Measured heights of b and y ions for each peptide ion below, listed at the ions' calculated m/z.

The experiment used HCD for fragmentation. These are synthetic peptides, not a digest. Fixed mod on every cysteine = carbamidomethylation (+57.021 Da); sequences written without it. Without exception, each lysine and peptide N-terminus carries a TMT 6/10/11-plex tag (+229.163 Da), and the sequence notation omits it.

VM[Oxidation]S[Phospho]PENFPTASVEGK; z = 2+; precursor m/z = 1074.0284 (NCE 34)
329.2386: 63 b1
376.2757: 44 y1
433.2972: 80 y2
476.2740: 17 b2
562.3398: 42 y3
661.4082: 21 y4
748.4402: 33 y5
819.4774: 18 y6
983.4106: 3 b6
1017.5778: 100 y8
1130.4791: 4 b7
1164.6462: 22 y9
1278.6891: 14 y10
1407.7317: 4 y11
1504.7845: 34 y12

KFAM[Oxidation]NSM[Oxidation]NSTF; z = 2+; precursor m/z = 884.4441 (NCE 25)
166.0863: 1 y1
267.1339: 7 y2
354.1660: 1 y3
468.2089: 3 y4
533.8096: 7 b5++
577.3256: 8 b6++
587.4281: 15 b1
615.2443: 3 y5
650.8433: 20 b7++
702.2763: 3 y6
707.8648: 45 b8++
734.4965: 7 b2
751.3808: 83 b9++
801.9047: 100 b10++
805.5336: 9 b3
952.5690: 5 b4
963.3547: 1 y8
1034.3917: 1 y9
1066.6119: 4 b5
1153.6440: 4 b6
1181.4602: 2 y10
1300.6794: 3 b7

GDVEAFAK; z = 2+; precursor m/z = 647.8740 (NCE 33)
287.1917: 12 b1
376.2757: 43 y1
402.2186: 100 b2
447.3128: 39 y2
501.2870: 31 b3
594.3813: 38 y3
630.3297: 71 b4
665.4184: 53 y4
701.3668: 53 b5
794.4610: 40 y5
848.4351: 46 b6
893.5294: 57 y6
919.4723: 33 b7
1008.5563: 10 y7

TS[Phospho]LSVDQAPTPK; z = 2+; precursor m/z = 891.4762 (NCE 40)
331.2179: 18 b1
376.2757: 13 y1
473.3285: 100 y2
498.2162: 2 b2
574.3762: 6 y3
671.4290: 32 y4
742.4661: 8 y5
870.5247: 5 y6
912.4277: 2 b6
985.5516: 4 y7
1084.6200: 1 y8
1111.5234: 1 b8
1171.6520: 1 y9

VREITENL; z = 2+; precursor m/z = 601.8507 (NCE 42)
132.1019: 25 y1
246.1448: 19 y2
364.2368: 22 b4++
414.7607: 43 b5++
479.2820: 100 b6++
485.3397: 6 b2
536.3034: 46 b7++
614.3823: 50 b3
727.4664: 16 b4
828.5141: 15 b5
957.5566: 24 b6
1071.5996: 10 b7

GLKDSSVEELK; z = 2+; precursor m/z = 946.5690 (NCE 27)
287.1917: 6 b1
376.2757: 52 y1
400.2757: 7 b2
489.3598: 41 y2
618.4024: 22 y3
702.3928: 14 b9++
746.9348: 7 y9++
747.4450: 12 y4
757.5336: 16 b3
758.9348: 15 b10++
872.5605: 100 b4
959.5926: 7 b5
1020.5775: 92 y7
1135.6044: 11 y8
1145.6930: 11 b7
1274.7356: 18 b8
1403.7782: 21 b9
1516.8623: 19 b10

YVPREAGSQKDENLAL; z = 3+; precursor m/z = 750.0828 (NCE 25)
132.1019: 40 y1
203.1390: 60 y2
373.2315: 60 b4++
393.2336: 100 b1
437.7528: 80 b5++
473.2714: 40 b6++
492.3019: 80 b2
501.7821: 20 b7++
609.3275: 20 b9++
787.9564: 20 b10++
845.4698: 80 b11++
878.9732: 80 y14++
909.9911: 20 b12++
928.5074: 80 y15++
967.0126: 40 b13++
1023.5546: 40 b14++

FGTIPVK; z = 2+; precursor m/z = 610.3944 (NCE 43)
376.2757: 46 y1
377.2386: 14 b1
434.2601: 16 b2
475.3441: 7 y2
535.3077: 69 b3
572.3969: 100 y3
648.3918: 30 b4
685.4810: 7 y4
745.4446: 1 b5
786.5287: 1 y5
843.5501: 5 y6

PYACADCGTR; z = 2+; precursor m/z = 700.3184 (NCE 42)
175.1190: 33 y1
276.1666: 4 y2
327.2230: 1 b1
333.1881: 7 y3
490.2863: 21 b2
493.2188: 100 y4
561.3234: 20 b3
608.2457: 3 y5
679.2828: 6 y6
721.3541: 17 b4
792.3912: 6 b5
839.3135: 4 y7
907.4181: 25 b6
910.3506: 9 y8
1067.4487: 3 b7
1073.4139: 6 y9

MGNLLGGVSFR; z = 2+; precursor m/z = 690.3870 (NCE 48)
175.1190: 67 y1
322.1874: 10 y2
361.2107: 26 b1
409.2194: 10 y3
418.2321: 21 b2
508.2878: 5 y4
532.2751: 100 b3
565.3093: 7 y5
622.3307: 14 y6
645.3591: 57 b4
735.4148: 7 y7
758.4432: 15 b5
815.4647: 16 b6
848.4988: 4 y8
872.4861: 24 b7
962.5418: 2 y9
1019.5632: 6 y10

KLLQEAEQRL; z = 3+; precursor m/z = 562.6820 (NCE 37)
132.1019: 7 y1
288.2030: 7 y2
294.2177: 42 b1++
350.7597: 56 b2++
407.3018: 68 b3++
416.2616: 69 y3
471.3311: 53 b4++
535.8524: 100 b5++
545.3042: 5 y4
571.3709: 73 b6++
587.4281: 9 b1
616.3413: 25 y5
635.8922: 91 b7++
699.9215: 21 b8++
745.3839: 18 y6
813.5963: 4 b3
873.4424: 27 y7
986.5266: 14 y8
1099.6106: 11 y9

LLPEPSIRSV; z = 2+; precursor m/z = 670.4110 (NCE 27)
205.1183: 4 y2
343.2543: 55 b1
361.2194: 2 y3
456.3383: 100 b2
499.2875: 2 y9++
553.3911: 2 b3
568.3555: 32 b8++
611.8715: 11 b9++
658.3882: 87 y6
682.4337: 89 b4
787.4308: 2 y7
866.5185: 5 b6
884.4836: 60 y8
979.6025: 4 b7
997.5677: 18 y9

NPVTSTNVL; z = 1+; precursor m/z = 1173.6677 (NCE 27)
344.2131: 55 b1
441.2659: 6 b2
533.2930: 1 y5
540.3343: 61 b3
634.3406: 2 y6
641.3820: 53 b4
728.4140: 31 b5
829.4617: 30 b6
830.4618: 38 y8
943.5046: 62 b7
1042.5730: 100 b8